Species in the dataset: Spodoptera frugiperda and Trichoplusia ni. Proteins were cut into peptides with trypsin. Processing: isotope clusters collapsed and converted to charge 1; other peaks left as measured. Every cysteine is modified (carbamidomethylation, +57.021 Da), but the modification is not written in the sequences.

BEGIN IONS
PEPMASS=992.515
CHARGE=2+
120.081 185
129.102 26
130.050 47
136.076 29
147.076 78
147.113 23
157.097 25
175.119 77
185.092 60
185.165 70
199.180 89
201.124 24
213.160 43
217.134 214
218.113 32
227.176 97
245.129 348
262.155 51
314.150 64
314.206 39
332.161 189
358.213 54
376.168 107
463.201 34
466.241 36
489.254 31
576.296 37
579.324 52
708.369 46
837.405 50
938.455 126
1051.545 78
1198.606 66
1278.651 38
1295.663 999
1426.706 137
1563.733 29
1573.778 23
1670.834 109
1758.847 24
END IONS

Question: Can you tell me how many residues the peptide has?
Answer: The peptide is 16 residues long.

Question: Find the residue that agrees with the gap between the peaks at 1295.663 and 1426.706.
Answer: The gap is 131.043, which matches methionine (M), residue mass 131.040.

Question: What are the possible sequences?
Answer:
1) LLSPFMPFLTEELYQR | very strong, 99%

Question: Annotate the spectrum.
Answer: F immonium = 120.081 | Y immonium = 136.076 | internal SP-CO = 157.097 | y(1) = 175.119 | internal SP = 185.092 | a(2) = 199.180 | internal LS = 201.124 | internal PF-CO = 217.134 | b(2) = 227.176 | internal PF = 245.129 | internal SPF-H2O = 314.150 | b(3) = 314.206 | internal SPF = 332.161 | internal PFL = 358.213 | internal PFM = 376.168 | internal SPFM = 463.201 | y(3) = 466.241 | internal MPFL = 489.254 | y(4) = 579.324 | y(5) = 708.369 | y(6) = 837.405 | y(7) = 938.455 | y(8) = 1051.545 | y(9) = 1198.606 | y(10)-NH3 = 1278.651 | y(10) = 1295.663 | y(11) = 1426.706 | y(12) = 1573.778 | y(13) = 1670.834

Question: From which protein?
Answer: Valine--tRNA ligase (LOC118269317, A0A9R0DXX1, Spodoptera frugiperda), residues 863 to 878; it is shared, with other genes numbering 1.

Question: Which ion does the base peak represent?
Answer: What appears at m/z 1295.663 is y(10), namely the last 10 residues (PFLTEELYQR), charge 1+.

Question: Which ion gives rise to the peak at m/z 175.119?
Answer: The identity of the m/z 175.119 peak is y(1): the last residue (R), charge 1+.

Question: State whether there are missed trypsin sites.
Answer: It has none.